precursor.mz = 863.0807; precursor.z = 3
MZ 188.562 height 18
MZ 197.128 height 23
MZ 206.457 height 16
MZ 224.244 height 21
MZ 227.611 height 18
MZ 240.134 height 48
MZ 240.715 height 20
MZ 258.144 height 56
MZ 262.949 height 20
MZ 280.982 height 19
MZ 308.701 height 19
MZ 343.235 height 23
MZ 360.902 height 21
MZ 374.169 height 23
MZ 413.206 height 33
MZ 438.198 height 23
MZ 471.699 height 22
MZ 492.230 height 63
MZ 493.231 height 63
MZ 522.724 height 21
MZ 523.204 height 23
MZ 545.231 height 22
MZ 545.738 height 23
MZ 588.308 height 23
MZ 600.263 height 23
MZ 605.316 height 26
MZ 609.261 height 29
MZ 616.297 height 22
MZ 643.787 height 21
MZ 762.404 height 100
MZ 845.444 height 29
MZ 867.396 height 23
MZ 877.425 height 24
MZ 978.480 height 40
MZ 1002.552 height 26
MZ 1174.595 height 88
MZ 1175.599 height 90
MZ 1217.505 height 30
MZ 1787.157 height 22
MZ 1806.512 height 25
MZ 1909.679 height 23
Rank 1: TM(ox)HHFGQSFQPVPVTDPFEELK
Probability: 90%
Mods: oxidation on M2; Calculated monoisotopic mass: 2586.2213 Da; Explained intensity: 43%; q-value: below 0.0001; Protein match: Peptidase, M16 family (CT1548, Q8KC77); Location: 723-744; Organism: Chlorobaculum tepidum; Residues the ladder does not order: T1-H4, F5-S8, P11-V12, P13-V14, P17-K22
Annotated peaks: {"762.40": "y6", "877.43": "y7", "978.48": "y8", "1174.60": "y10", "523.20": "b4", "471.70": "b8 2+", "545.23": "b9 2+", "1217.51": "b10", "609.26": "b10 2+", "600.26": "b10-H2O 2+", "374.17": "PFE internal", "616.30": "PFEEL internal", "545.74": "b9 2+ isotope", "1175.60": "y10 isotope"}

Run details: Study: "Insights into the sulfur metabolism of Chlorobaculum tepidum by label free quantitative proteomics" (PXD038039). Taxon: Chlorobaculum tepidum TLS. Protease for the digest: trypsin. Acquired with HCD fragmentation.